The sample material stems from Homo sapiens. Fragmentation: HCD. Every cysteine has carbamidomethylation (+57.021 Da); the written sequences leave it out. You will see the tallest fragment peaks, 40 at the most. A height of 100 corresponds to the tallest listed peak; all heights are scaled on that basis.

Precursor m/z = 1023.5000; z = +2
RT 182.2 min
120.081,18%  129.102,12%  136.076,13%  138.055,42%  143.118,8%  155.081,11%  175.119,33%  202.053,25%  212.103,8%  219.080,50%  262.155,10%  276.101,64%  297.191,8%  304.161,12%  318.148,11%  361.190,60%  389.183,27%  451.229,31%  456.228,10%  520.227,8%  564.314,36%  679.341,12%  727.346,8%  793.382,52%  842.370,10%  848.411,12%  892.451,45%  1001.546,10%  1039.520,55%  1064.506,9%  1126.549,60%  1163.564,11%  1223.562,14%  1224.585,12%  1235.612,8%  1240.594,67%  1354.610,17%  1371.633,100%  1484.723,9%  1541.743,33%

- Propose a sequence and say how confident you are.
  1. SSKAMGIMNSFVNDIFER - fairly high, 90%

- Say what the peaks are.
  175.119 (y(1)), 304.161 (y(2)), 451.229 (y(3)), 564.314 (y(4)), 679.341 (y(5)), 793.382 (y(6)), 892.451 (y(7)), 1039.520 (y(8)), 1126.549 (y(9)), 1240.594 (y(10)), 1371.633 (y(11)), 1484.723 (y(12)), 1541.743 (y(13)), 1223.562 (y(10)-17), 1354.610 (y(11)-17), 361.190 (FVN internal), 120.081 (imm F)

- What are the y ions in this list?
  y1, y2, y3, y4, y5, y6, y7, y8, y9, y10, y11, y12 and y13.

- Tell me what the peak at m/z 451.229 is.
  The ion observed at m/z 451.229 is y(3). It represents the last 3 residues (FER), charge 1+.

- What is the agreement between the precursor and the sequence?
  The deviation from the calculated m/z of 1023.4928 is +7.0 ppm.

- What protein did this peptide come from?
  Histone H2B type 3-B (H2BC26, Q8N257), residues 56 to 73 (not unique: other genes encoding it, 13).